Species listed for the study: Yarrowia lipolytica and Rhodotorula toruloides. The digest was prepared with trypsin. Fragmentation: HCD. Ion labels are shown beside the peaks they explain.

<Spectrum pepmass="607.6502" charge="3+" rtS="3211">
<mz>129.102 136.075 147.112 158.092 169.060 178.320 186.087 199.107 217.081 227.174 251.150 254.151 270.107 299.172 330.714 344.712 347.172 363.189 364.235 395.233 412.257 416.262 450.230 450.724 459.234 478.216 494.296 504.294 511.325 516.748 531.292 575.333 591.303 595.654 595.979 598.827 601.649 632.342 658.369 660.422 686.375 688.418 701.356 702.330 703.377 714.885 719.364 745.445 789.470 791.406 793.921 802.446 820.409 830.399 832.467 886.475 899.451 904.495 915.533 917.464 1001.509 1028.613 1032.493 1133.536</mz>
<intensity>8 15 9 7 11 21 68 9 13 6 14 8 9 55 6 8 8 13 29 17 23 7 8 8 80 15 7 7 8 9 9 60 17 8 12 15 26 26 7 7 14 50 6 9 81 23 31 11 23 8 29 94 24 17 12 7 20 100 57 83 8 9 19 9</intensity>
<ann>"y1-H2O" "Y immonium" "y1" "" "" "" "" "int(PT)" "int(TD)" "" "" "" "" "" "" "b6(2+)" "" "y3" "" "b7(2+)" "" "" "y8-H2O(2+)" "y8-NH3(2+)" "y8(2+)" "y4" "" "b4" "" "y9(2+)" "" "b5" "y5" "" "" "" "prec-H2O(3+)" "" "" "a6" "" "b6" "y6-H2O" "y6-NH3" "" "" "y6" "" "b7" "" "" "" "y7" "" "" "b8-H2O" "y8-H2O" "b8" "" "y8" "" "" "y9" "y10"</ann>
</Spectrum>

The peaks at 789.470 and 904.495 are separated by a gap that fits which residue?
Measured gap 115.025 versus residue mass 115.027: a match to aspartate (D).

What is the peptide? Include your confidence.
IRYAALTDPTQLDSEK
Assignment confidence: 99%
Probable co-eluting peptide: ANILVATDVAAR (2+, m/z 607.35): b2 186.087, b3 299.172, b4 412.257, y4 416.262, b5 511.325, y5 531.292, y6 632.342, y7 703.377, y8 802.446, y9 915.533, y10 1028.613